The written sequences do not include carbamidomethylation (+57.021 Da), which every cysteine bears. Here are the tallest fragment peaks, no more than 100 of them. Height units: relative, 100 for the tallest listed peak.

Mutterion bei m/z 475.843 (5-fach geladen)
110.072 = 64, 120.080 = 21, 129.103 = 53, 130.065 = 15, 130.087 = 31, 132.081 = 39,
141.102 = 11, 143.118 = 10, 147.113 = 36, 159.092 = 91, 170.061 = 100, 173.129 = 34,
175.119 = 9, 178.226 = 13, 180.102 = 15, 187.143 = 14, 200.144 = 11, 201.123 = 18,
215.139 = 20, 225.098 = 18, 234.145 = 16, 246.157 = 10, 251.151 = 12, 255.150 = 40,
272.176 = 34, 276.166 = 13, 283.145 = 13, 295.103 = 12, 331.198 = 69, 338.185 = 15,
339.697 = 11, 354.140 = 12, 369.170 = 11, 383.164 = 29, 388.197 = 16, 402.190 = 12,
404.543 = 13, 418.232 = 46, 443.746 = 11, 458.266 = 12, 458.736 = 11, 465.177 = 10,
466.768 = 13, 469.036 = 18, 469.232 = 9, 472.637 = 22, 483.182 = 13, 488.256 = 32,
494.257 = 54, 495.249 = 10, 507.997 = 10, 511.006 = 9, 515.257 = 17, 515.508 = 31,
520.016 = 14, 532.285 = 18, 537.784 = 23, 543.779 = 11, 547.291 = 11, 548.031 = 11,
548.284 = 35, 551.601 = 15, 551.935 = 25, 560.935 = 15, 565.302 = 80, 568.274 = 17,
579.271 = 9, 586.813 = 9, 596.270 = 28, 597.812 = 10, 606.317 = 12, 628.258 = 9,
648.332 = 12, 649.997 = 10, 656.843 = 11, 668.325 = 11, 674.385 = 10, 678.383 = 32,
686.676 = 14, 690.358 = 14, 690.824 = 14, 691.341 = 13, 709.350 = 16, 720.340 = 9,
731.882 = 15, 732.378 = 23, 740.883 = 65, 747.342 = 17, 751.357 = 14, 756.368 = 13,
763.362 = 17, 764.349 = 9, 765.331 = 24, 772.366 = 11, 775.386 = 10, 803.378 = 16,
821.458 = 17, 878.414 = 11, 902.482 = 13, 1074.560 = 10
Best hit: WLEESHIPATHTASHIFSPSK [almost certain]
Modified residues: none; Molecular formula: C108H159N29O32; Bond coverage: 11 of 20; Neutral mass: 2374.179 Da
Peak labels:
m/z 110.072: imm H
m/z 120.080: imm F
m/z 129.103: y1-H2O
m/z 130.087: y1-NH3
m/z 147.113: y1
m/z 159.092: imm W
m/z 234.145: y2
m/z 272.176: a2
m/z 331.198: y3
m/z 338.185: internal-SHI
m/z 339.697: y6++
m/z 354.140: internal-ESH
m/z 404.543: y11+++
m/z 418.232: y4
m/z 483.182: internal-EESH
m/z 494.257: y14+++
m/z 537.784: y10++
m/z 547.291: y5-H2O
m/z 565.302: y5
m/z 606.317: y11++
m/z 648.332: y12-NH3++
m/z 656.843: y12++
m/z 678.383: y6
m/z 731.882: y14-H2O++
m/z 732.378: y14-NH3++
m/z 740.883: y14++
m/z 764.349: b6-H2O
m/z 902.482: y8
m/z 1074.560: y10

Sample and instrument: Proteins were cut into peptides with trypsin. Fragmentation: HCD; instrument: Orbitrap Fusion Lumos.